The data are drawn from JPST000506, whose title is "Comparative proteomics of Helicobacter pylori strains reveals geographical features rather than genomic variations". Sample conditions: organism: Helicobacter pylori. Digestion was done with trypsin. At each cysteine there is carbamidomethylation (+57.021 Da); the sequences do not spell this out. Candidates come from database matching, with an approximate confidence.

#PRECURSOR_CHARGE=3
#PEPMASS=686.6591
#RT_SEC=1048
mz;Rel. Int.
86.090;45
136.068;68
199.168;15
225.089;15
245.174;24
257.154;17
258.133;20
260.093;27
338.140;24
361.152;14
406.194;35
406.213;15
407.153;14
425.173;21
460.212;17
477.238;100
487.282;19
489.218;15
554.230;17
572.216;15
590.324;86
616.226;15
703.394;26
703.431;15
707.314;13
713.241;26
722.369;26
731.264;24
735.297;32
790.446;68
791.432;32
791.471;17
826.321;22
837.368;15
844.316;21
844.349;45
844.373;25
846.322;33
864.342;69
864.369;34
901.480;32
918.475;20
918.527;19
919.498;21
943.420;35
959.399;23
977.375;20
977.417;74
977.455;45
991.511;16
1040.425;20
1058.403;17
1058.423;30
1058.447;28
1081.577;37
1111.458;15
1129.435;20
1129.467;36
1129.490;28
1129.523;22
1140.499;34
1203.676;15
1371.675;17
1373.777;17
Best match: EAHSFYELYQSLIAMQK
Estimated probability: 0.99
Alternatives: none found
Modified residues: none
Molecular formula: C94H140N22O28S
Calculated mass: 2056.9928 Da
Precursor error: -18.1 ppm
Intensity explained: 39%
Backbone bonds with an ion: 10 of 16
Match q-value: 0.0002
Precursor neutral mass: 2056.955 Da
Fragment assignments:
406.213  y3
477.238  y4
590.324  y5
790.446  y7
1081.577  y9
338.140  b3
425.173  b4
735.297  b6
864.342  b7
977.455  b8
489.218  b8++
1140.499  b9
460.212  y4-NH3
901.480  y8-NH3
554.230  b5-H2O
846.322  b7-H2O
959.399  b8-H2O
707.314  a6
406.194  int YEL